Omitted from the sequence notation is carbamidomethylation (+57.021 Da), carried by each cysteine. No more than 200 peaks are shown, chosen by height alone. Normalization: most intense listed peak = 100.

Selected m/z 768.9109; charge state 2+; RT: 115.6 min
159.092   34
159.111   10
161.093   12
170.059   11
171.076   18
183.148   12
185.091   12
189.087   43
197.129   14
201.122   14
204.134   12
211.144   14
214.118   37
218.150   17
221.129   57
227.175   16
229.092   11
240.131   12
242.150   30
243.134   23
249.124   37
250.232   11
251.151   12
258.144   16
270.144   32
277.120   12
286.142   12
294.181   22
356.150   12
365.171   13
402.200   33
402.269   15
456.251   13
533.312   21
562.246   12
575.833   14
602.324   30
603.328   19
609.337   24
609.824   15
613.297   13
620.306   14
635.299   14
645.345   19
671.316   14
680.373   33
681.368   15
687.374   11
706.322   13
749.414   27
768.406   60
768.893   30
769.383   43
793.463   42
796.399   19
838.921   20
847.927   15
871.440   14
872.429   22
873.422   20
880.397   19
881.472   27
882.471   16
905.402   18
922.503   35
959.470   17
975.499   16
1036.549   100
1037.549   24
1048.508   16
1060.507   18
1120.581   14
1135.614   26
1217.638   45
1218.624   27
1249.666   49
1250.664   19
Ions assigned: 218.15 = y2 +AK, 402.27 = y4 +AI, 533.31 = y5 +M, 680.37 = y6 +F, 793.46 = y7 +I, 922.50 = y8 +E, 1036.55 = y9 +N, 1135.61 = y10 +V, 1249.67 = y11 +N, 189.09 = b2 +TS, 402.20 = b4 +VN, 201.12 = y2-NH3, 171.08 = b2-H2O, 270.14 = b3-H2O, 161.09 = a2, 1037.55 = y9 13C, 1250.66 = y11 13C
Best match: TSVNVNEIFMAIAK (strong)
Theoretical neutral mass: 1535.8018 Da
Intensity explained: 31%
Cleavages seen: 10 of 13
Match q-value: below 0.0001
Protein's organism: Cricetulus griseus
Measured neutral mass: 1535.807 Da
Order not shown by the fragments: T1-S2, A11-I12, A13-K14

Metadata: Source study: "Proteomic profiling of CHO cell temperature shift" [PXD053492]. Source organism: Cricetulus griseus. The sample: strain: CHO-K1 (monoclonal antibody producing); material: cells; medium: SFM-II; treatment: temperature shift to 31 °C. Proteins were proteolysed with trypsin. Acquisition: HCD on Orbitrap Eclipse.